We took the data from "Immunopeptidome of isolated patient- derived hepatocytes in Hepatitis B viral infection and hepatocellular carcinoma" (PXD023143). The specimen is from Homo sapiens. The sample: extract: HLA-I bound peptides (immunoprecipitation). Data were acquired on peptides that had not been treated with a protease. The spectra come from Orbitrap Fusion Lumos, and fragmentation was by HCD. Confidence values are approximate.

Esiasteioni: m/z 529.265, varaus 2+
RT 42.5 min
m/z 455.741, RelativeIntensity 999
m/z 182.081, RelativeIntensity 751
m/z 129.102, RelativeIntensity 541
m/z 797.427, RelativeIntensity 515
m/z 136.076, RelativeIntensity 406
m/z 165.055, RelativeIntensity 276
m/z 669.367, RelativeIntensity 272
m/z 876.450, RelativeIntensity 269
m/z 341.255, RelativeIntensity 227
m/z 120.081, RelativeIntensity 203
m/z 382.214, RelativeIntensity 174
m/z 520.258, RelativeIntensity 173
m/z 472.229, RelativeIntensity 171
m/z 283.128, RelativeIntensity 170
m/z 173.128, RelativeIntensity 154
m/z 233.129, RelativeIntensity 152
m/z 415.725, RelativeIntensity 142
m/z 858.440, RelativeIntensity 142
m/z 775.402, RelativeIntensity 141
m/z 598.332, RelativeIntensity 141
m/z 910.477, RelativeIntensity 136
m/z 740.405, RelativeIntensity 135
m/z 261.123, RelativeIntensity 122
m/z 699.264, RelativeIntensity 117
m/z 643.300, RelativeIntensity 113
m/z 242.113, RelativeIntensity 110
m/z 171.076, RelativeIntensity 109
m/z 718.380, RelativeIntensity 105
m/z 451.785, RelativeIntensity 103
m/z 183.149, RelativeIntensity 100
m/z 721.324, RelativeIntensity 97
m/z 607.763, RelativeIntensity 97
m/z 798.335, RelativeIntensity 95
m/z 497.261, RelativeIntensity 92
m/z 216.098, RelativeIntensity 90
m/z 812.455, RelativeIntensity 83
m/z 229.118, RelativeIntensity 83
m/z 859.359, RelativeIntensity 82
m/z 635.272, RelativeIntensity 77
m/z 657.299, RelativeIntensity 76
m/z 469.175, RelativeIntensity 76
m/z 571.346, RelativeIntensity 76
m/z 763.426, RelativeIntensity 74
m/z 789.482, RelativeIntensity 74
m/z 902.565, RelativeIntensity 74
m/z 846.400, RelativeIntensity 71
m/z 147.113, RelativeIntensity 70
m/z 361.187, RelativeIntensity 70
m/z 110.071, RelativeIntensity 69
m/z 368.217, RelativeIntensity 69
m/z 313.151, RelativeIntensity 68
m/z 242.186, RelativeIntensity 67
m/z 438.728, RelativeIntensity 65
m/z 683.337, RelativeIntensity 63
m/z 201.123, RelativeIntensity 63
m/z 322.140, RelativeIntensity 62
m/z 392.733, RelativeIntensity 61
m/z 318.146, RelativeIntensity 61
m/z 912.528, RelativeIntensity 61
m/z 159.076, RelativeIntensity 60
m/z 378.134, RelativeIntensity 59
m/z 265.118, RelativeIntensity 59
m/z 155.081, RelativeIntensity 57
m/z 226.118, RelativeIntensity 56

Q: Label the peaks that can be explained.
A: 182.081 is y1+ +Y, 283.128 is y2+ +T, 242.186 is b2+ +KL, 341.255 is b3+ +V, 571.346 is b5+ +TE, 718.380 is b6+ +M(ox), 775.402 is b7+ +G, 876.450 is b8+ +T, 438.728 is b8++, 265.118 is y2-H2O+, 322.140 is y3-H2O+, 469.175 is y4-H2O+, 699.264 is y6-H2O+, 798.335 is y7-H2O+, 812.455 is b8-CH4SO+, 858.440 is b8-H2O+, 520.258 is p-H2O++, 378.134 is internal-TEM(ox), 136.076 is Imm-Y

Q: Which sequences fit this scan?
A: KLVTEM(ox)GTY
How sure: firm, 99%

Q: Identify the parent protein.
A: Coatomer subunit beta (COPB1, P53618), residues 513 to 521.